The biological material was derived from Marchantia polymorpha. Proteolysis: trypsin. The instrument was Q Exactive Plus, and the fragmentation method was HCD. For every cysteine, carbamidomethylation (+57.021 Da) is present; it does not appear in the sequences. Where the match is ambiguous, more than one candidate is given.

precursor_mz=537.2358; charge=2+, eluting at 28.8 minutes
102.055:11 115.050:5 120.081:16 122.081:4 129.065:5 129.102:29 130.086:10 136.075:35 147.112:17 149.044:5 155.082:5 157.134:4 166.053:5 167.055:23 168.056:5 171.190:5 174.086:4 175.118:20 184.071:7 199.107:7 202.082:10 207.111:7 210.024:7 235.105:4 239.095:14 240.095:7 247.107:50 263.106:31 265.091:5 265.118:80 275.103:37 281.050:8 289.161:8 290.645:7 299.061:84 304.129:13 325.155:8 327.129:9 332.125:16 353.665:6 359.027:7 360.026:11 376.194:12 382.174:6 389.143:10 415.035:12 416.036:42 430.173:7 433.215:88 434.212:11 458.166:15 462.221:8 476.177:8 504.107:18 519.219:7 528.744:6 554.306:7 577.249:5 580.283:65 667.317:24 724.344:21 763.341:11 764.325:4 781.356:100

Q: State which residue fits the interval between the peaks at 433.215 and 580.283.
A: Delta = 147.068; match: phenylalanine (F) (residue mass 147.068).

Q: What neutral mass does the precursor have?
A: The neutral mass is 1072.457 Da, from (m/z − 1.00728) × 2.

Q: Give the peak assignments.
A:
* 175.118 = y1 +R
* 289.161 = y2 +N
* 376.194 = y3 +S
* 433.215 = y4 +G
* 580.283 = y5 +F
* 290.645 = y5^2
* 667.317 = y6 +S
* 781.356 = y8 +GG
* 325.155 = y6-H2O^2
* 353.665 = y7-H2O^2
* 763.341 = y8-H2O
* 764.325 = y8-NH3
* 382.174 = y8-H2O^2
* 275.103 = b2-H2O
* 332.125 = b3-H2O
* 389.143 = b4-H2O
* 476.177 = b5-H2O
* 102.055 = a1
* 265.118 = a2
* 115.050 = int(GG)
* 174.086 = int(SN-CO)
* 184.071 = int(SN-H2O)
* 202.082 = int(SN)
* 207.111 = int(SF-CO)
* 235.105 = int(SF)
* 120.081 = imm. F
* 136.075 = imm. Y

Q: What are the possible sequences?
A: EYGGSFGSNR
Probability correct: 0.99

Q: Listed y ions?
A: y1, y2, y3, y4, y5, y6 and y8.